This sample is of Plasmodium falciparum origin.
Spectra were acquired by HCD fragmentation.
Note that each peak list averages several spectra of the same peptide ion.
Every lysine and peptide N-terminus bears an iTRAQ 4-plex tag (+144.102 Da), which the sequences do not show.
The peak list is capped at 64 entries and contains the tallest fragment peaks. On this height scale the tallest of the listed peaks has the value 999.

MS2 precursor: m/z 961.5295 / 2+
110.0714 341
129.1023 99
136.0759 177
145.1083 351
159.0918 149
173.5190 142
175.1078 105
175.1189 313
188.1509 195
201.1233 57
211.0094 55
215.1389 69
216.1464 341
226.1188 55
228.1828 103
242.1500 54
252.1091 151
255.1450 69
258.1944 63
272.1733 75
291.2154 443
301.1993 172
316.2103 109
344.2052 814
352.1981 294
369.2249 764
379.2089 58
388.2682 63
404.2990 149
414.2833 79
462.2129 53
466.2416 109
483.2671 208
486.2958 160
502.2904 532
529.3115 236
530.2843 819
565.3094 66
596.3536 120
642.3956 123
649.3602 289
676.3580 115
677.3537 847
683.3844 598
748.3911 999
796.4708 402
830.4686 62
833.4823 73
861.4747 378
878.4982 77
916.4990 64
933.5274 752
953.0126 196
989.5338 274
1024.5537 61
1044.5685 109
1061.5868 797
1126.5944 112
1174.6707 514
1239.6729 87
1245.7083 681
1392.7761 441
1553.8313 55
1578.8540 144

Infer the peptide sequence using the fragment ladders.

The precursor, m/z 961.5295 with charge state 2+, has neutral mass 1921.044 Da.

We read the y series from the C-terminus, starting from water plus a proton (19.018):
y1 175.1189: +156.1011 = R
y2 272.1733: +97.0544 = P
y3 369.2249: +97.0516 = P
y4 483.2671: +114.0422 = N
y5 596.3536: +113.0865 = L/I
y6 683.3844: +87.0308 = S
y7 796.4708: +113.0864 = L/I
y8 933.5274: +137.0566 = H
y9 1061.5868: +128.0594 = Q
y10 1174.6707: +113.0839 = L/I
y11 1245.7083: +71.0376 = A
y12 1392.7761: +147.0678 = F
y13 1578.8540: +186.0779 = W
Between the last y ion and the whole peptide (MH+): 343.20 = possibly A + Q, after taking off the terminal +144.10

b ladder, read from the N-terminal end, beginning with a proton (1.007):
b1 216.1464: +215.1391 = A with the terminal +144.10
b2 344.2052: +128.0588 = Q
b3 530.2843: +186.0791 = W
b4 677.3537: +147.0694 = F
b5 748.3911: +71.0374 = A
b6 861.4747: +113.0836 = L/I
b7 989.5338: +128.0591 = Q
b8 1126.5944: +137.0606 = H
b9 1239.6729: +113.0785 = L/I
b ion 1553.8313: +314.1584 = a gap that this step does not resolve
MH+ less water exceeds the last b ion by 350.21, corresponding to a gap that this step does not resolve

The matching peptide is AQWFAIQHISLNPPR; 1921.044 Da is its calculated mass. These steps cannot tell L from I.

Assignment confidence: 0.99
Labelled peaks:
* 175.1189 = y1 +R
* 272.1733 = y2 +P
* 369.2249 = y3 +P
* 483.2671 = y4 +N
* 596.3536 = y5 +L
* 683.3844 = y6 +S
* 796.4708 = y7 +I
* 933.5274 = y8 +H
* 1061.5868 = y9 +Q
* 1174.6707 = y10 +I
* 1245.7083 = y11 +A
* 1392.7761 = y12 +F
* 1578.8540 = y13 +W
* 216.1464 = b1 +A
* 344.2052 = b2 +Q
* 530.2843 = b3 +W
* 677.3537 = b4 +F
* 748.3911 = b5 +A
* 861.4747 = b6 +I
* 989.5338 = b7 +Q
* 1126.5944 = b8 +H
* 1239.6729 = b9 +I
* 1553.8313 = b12 +SLN
* 255.1450 = y2-NH3
* 352.1981 = y3-NH3
* 466.2416 = y4-NH3
* 916.4990 = y8-NH3
* 1044.5685 = y9-NH3
* 188.1509 = a1
* 316.2103 = a2
* 502.2904 = a3
* 649.3602 = a4
* 833.4823 = a6
* 953.0126 = p-NH3^2+
* 201.1233 = internal-IS
* 242.1500 = internal-IQ
* 379.2089 = internal-IQH
* 462.2129 = internal-QWF
* 110.0714 = H immonium
* 159.0918 = W immonium
* 145.1083 = tag ion